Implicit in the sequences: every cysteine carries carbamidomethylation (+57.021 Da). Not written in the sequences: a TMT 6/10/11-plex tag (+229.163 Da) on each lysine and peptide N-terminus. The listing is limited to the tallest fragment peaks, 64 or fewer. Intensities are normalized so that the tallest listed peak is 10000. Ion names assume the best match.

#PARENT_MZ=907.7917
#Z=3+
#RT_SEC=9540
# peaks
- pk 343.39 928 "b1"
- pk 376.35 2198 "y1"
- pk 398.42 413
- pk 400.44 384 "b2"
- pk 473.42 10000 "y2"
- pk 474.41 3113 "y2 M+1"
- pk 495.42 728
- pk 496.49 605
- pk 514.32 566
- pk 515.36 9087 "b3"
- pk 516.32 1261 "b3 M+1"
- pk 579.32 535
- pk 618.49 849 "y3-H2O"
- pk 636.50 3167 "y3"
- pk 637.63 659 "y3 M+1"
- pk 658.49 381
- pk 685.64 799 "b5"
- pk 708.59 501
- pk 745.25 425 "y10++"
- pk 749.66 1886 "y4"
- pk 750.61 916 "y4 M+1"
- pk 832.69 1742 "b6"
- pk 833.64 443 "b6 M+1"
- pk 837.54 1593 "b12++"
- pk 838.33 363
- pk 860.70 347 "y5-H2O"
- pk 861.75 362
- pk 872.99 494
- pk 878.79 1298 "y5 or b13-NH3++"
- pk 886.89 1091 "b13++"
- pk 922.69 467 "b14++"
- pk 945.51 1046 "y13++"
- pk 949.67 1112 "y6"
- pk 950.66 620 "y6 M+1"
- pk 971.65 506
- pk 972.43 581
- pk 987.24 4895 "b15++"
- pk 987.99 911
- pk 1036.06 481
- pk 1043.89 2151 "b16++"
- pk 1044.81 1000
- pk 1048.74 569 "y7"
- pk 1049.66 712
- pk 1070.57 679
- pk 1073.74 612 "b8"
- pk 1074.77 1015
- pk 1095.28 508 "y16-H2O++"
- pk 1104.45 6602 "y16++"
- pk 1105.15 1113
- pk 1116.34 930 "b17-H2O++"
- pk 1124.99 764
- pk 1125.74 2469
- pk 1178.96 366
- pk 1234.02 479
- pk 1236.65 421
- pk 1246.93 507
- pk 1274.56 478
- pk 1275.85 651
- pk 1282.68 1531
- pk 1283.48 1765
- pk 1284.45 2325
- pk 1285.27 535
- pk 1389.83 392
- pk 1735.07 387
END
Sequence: LGDGLFLQCCEEVAELYPK, carrying a sodium ion in place of a proton (+21.982 Da) at an undetermined site, probability 90%
Observed mass: 2720.353 Da

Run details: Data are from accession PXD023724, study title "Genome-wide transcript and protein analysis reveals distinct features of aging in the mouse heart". The sample was sourced from Mus musculus. Sample conditions: strain: Diversity Outbred; material: heart; mixed in run: 10 mice of ages 6, 12 and 18 months, both sexes. Protease: trypsin. Fragment spectra were generated by CID and measured on Orbitrap Fusion. Fragment m/z values are accurate only to about 0.5.